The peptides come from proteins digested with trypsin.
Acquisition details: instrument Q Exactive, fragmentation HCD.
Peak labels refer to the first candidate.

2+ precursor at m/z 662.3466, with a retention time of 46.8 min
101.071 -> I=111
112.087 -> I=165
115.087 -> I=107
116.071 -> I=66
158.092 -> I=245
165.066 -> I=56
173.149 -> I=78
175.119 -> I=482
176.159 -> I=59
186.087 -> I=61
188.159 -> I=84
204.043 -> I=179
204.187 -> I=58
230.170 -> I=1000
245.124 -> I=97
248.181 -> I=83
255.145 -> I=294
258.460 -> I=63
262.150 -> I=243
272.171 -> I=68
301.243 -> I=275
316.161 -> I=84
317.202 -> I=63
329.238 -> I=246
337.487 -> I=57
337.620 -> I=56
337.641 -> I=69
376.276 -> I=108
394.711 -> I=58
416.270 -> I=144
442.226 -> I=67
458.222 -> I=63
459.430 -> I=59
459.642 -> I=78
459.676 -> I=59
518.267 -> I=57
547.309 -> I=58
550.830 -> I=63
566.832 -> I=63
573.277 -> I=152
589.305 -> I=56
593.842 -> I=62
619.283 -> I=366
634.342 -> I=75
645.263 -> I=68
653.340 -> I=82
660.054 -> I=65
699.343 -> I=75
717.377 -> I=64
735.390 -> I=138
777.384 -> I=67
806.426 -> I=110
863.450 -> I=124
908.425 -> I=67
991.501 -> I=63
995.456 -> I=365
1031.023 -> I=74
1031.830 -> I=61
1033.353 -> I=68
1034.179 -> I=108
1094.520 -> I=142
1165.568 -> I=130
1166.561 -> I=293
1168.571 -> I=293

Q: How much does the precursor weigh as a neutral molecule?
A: M = (m/z − 1.00728) × 2 = 1322.679 Da.

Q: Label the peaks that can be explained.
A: [(101.071, "imm Q"), (112.087, "imm R-NH3"), (158.092, "y1-NH3"), (175.119, "y1"), (230.170, "tag ion"), (245.124, "y2-NH3"), (262.150, "y2"), (301.243, "a1"), (316.161, "y3-NH3"), (329.238, "b1"), (416.270, "b2"), (518.267, "y5"), (547.309, "b3"), (589.305, "y6"), (634.342, "b4"), (653.340, "precursor-H2O^2"), (717.377, "b5-H2O"), (735.390, "b5"), (777.384, "y8"), (806.426, "b6"), (863.450, "b7"), (908.425, "y9"), (991.501, "b8"), (995.456, "y10")]

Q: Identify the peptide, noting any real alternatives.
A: [TMT6plex]-VSMSTAGQASR
Probability: 0.99
Not ruled out: none